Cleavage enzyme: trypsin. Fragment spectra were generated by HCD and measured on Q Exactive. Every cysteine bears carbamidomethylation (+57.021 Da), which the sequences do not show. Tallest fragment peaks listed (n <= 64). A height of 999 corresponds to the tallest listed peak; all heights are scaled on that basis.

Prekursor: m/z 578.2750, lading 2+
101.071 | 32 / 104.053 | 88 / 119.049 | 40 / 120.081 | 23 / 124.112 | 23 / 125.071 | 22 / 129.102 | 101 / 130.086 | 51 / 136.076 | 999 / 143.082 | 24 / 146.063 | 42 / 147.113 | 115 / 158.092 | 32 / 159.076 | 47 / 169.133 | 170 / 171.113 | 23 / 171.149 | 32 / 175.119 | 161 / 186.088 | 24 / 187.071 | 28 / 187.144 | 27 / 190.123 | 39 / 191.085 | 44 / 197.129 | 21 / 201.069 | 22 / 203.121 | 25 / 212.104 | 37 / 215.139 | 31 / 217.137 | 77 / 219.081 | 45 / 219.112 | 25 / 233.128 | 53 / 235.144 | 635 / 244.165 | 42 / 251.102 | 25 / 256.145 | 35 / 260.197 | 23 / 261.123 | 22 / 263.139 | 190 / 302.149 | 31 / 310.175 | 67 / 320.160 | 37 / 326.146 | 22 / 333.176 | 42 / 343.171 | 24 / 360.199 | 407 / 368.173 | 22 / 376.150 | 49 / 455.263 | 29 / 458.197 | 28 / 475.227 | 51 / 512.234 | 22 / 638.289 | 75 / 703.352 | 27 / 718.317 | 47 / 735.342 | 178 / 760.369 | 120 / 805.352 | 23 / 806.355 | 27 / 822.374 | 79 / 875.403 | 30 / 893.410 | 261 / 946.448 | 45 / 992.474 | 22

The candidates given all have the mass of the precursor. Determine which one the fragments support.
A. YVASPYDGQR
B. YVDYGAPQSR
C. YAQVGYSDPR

Final answer: A, YVASPYDGQR. b and y ions matched: 10 for A, 4 for B and 2 for C.

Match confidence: 0.99
Matched peaks: 101.071 -> imm(Q) | 136.076 -> imm(Y) | 158.092 -> y1-NH3 | 159.076 -> int(AS) | 171.113 -> int(VA) | 175.119 -> y1 | 186.088 -> int(GQ) | 233.128 -> int(PY-CO) | 235.144 -> a2 | 261.123 -> int(PY) | 263.139 -> b2 | 343.171 -> y3-NH3 | 360.199 -> y3 | 368.173 -> y6²⁺ | 376.150 -> int(PYD) | 458.197 -> y4-NH3 | 475.227 -> y4 | 638.289 -> y5 | 718.317 -> y6-NH3 | 735.342 -> y6 | 805.352 -> y7-NH3 | 822.374 -> y7 | 875.403 -> y8-H2O | 893.410 -> y8 | 992.474 -> y9